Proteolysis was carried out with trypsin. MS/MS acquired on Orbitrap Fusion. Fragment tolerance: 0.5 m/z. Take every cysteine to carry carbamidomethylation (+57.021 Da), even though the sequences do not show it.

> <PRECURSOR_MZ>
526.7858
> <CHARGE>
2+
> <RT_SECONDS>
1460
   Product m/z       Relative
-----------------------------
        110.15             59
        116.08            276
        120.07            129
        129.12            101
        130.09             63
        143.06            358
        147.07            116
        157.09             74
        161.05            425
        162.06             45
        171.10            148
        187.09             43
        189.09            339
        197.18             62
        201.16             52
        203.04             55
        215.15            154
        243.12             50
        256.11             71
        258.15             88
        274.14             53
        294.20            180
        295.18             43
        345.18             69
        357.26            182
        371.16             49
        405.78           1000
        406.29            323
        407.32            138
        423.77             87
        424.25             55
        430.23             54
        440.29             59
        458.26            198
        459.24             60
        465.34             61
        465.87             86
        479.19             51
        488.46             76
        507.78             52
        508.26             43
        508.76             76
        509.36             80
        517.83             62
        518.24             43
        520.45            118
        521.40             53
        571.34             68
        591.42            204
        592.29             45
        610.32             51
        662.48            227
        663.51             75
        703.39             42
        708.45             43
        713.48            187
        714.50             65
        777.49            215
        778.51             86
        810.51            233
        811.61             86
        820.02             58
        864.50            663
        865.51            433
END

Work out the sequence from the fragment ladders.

The neutral mass is 1051.557 Da for the 2+ precursor at m/z 526.7858.

In the y series, reading runs from the C-terminus and begins at water plus a proton (19.018):
y1 147.07: +128.05 = K/Q
y2 294.20: +147.13 = F
y3 407.32: +113.12 = L/I
y4 520.45: +113.13 = L/I
y5 591.42: +70.97 = A
y6 662.48: +71.06 = A
y7 777.49: +115.01 = D
y8 864.50: +87.01 = S
From: last y ion; to: whole peptide (MH+); difference: 188.06 = tentatively G + M, or S + T, order unknown

That gives [gap 188.06]SDAALLF(K/Q); these steps do not settle the rest. Any L could be I.

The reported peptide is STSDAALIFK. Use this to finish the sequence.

188.06 = ST (calculated 188.080)
Its calculated mass is 1051.555 Da, and the precursor gives 1051.557.

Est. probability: 0.99
Matched peaks: [(147.07, "y1"), (294.20, "y2"), (407.32, "y3"), (520.45, "y4"), (591.42, "y5"), (662.48, "y6"), (777.49, "y7"), (864.50, "y8"), (189.09, "b2"), (129.12, "y1-H2O"), (423.77, "y8-H2O^2"), (171.10, "b2-H2O"), (258.15, "b3-H2O"), (161.05, "a2"), (517.83, "precursor-H2O^2"), (120.07, "Imm-F"), (521.40, "y4 iso1"), (592.29, "y5 iso1"), (663.51, "y6 iso1"), (778.51, "y7 iso1"), (865.51, "y8 iso1")]